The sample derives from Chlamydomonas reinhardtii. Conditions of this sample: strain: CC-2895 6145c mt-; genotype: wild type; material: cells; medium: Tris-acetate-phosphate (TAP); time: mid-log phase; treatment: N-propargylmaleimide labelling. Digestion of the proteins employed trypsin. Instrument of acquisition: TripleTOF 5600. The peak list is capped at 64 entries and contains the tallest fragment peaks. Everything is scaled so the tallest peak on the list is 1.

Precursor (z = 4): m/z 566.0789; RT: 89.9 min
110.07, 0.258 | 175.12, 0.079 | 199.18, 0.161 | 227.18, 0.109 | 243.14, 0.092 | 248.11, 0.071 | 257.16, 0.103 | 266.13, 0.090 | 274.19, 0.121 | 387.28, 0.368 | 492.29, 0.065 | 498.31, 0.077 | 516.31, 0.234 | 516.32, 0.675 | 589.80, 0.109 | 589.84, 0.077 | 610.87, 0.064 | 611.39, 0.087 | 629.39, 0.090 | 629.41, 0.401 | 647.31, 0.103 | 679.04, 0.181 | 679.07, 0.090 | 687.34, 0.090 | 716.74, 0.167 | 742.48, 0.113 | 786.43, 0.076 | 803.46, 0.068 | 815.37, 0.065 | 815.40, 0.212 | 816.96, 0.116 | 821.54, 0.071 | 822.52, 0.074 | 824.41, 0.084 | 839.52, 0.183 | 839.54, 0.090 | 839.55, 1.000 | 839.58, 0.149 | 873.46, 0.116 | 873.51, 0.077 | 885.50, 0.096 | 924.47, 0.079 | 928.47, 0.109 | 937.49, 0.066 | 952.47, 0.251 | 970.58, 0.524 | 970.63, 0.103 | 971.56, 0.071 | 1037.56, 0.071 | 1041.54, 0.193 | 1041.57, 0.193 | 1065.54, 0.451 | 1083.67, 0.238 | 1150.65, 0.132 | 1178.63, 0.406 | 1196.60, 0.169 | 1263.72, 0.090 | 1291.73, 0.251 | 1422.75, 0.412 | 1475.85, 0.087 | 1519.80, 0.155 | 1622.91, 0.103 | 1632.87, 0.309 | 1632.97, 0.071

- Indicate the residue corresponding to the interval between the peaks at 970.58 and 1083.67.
  The gap amounts to 113.09; the matching residue is leucine or isoleucine (L/I) at residue mass 113.08.

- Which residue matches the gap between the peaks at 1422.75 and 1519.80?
  The interval measures 97.05 and matches proline (P), residue mass 97.05.

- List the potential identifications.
  - LLGAHFFSPAHIMPLLEIVR (firm)

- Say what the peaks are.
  {"y1": 175.12, "y2": 274.19, "y3": 387.28, "y4": 516.31, "y5": 629.39, "y6": 742.48, "y7": 839.54, "y8": 970.58, "y9": 1083.67, "y10^2+": 610.87, "y11": 1291.73, "y13": 1475.85, "y14": 1622.91, "y15^2+": 885.50, "y18^3+": 679.04, "y19^3+": 716.74, "b5": 492.29, "b7": 786.43, "b8": 873.46, "b10": 1041.54, "b11": 1178.63, "b11^2+": 589.80, "b13": 1422.75, "b14": 1519.80, "b15": 1632.87, "y2-NH3": 257.16, "y4-H2O": 498.31, "y5-H2O": 611.39, "y7-H2O": 821.54, "y7-NH3": 822.52, "y14-NH3^2+": 803.46, "a2": 199.18}

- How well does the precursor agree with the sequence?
  That is an error of +13.7 ppm, since the calculated m/z is 566.0711.